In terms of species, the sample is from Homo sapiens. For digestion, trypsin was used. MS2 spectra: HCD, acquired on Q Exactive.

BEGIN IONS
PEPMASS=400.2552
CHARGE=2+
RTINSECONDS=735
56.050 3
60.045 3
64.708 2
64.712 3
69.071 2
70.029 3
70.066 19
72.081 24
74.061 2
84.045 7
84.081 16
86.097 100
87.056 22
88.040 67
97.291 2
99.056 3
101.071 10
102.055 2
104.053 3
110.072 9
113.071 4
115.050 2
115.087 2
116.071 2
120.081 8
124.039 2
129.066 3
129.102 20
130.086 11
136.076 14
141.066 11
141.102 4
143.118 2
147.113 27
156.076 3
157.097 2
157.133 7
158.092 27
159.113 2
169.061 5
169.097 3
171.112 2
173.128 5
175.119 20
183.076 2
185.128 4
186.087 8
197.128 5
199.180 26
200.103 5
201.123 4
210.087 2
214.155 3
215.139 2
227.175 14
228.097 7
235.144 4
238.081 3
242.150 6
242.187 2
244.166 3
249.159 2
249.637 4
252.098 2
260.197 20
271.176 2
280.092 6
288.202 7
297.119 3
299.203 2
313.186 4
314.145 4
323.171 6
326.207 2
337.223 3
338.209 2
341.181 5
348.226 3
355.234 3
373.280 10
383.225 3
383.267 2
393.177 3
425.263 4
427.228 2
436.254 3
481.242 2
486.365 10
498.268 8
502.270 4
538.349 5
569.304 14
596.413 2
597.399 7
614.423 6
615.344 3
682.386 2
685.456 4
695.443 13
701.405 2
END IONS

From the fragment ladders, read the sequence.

From precursor m/z 400.2552 and charge 2+, the neutral mass comes to 798.496 Da.

y series, reading in from the C-terminus, initial value water plus a proton (19.018):
y1 147.113: +128.095 = K
y2 260.197: +113.084 = L/I
y3 373.280: +113.083 = L/I
y4 486.365: +113.085 = L/I
y5 614.423: +128.058 = Q
y6 685.456: +71.033 = A
How far from the last y ion to MH+? 114.05 = N

Reading from the N-terminal end, the b series starts at a proton (1.007):
b2 186.087: +185.080 = a gap that may be A + N, or G + Q (this step gives no order)
b3 314.145: +128.058 = Q
b4 427.228: +113.083 = L/I
Gap from the last b ion to MH+ - H2O: 354.26 = a gap that this step does not resolve

Peptide: NAQIILK | calculated mass: 798.496 Da. The ladders do not distinguish L from I.

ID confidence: secure, 99%
Fragment assignments:
Q-NH3 immonium: 84.045
K-NH3 immonium: 84.081
L/I immonium: 86.097
a1: 87.056
Q immonium: 101.071
y1-H2O: 129.102
y1-NH3: 130.086
y1: 147.113
a2: 158.092
b2-NH3: 169.061
b2: 186.087
y2-H2O: 242.187
y2: 260.197
b3-NH3: 297.119
y5-NH3²⁺: 299.203
internal-AQI: 313.186
b3: 314.145
internal-QII: 355.234
y3: 373.280
b4: 427.228
y4: 486.365
y5-NH3: 597.399
y5: 614.423
y6: 685.456